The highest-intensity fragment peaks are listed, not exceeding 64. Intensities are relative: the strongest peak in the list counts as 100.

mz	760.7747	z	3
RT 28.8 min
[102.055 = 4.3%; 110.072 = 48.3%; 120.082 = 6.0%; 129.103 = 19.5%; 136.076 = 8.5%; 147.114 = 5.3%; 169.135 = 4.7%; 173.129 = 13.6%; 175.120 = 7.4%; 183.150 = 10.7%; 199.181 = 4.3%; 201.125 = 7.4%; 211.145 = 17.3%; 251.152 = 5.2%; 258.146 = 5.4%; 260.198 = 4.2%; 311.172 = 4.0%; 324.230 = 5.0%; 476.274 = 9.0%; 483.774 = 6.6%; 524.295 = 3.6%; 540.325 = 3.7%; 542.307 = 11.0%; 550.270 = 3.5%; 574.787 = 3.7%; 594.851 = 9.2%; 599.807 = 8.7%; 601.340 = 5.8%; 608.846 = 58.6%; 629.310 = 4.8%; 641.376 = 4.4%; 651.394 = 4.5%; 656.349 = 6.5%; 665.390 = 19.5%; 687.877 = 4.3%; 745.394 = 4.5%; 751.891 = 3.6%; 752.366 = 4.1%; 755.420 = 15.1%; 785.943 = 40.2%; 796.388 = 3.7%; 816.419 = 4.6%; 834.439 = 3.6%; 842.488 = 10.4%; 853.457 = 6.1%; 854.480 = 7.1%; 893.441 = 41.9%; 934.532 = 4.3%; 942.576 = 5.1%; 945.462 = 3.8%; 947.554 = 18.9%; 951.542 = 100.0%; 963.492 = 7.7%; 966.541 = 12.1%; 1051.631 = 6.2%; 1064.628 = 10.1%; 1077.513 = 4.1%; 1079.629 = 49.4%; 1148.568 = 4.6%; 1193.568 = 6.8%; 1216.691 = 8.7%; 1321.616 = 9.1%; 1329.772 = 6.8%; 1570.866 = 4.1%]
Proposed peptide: ATAAGRPVELIHLPVNVGAPAAR
Certainty: 90%
Runners-up: none
Elemental formula: C101H170N32O28
Intensity explained: 56%
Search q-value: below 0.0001
Source protein: Glycosyl transferase, group 2 family protein (DVU_3287, Q725Y7)
Residues: 423-445
Protein's organism: Nitratidesulfovibrio vulgaris
Annotation:
immonium E	102.055
immonium H	110.072
y1	175.120
internal LP-CO	183.150
internal LP	211.145
internal IH	251.152
internal PVN	311.172
y10++	476.274
b10++	483.774
y6	542.307
b12++	608.846
y7	641.376
b13++	665.390
y8	755.420
b9	853.457
y10	951.542
b10	966.541
a11	1051.631
y11	1064.628
b11	1079.629
b12	1216.691
b13	1329.772
Likely interfering peptide: TVGANWPSFTADQK (2+, m/z 761.37): y1 147.114, b2 201.125, b3 258.146, b6 629.310, y7 796.388, y8 893.441, y10 1193.568, y12 1321.616

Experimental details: Species in the dataset: Nitratidesulfovibrio vulgaris str. Hildenborough and Methanococcus maripaludis S2. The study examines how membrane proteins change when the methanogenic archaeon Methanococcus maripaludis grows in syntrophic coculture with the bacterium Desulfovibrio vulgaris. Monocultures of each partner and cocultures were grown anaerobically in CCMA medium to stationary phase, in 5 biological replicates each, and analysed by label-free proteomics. Conditions of this sample: material: whole cells; medium: CCMA medium, anaerobic, 37 °C; time: stationary phase. Proteins were cut into peptides with trypsin. The mass spectrometer used was Orbitrap Exploris 480, with HCD as the fragmentation method.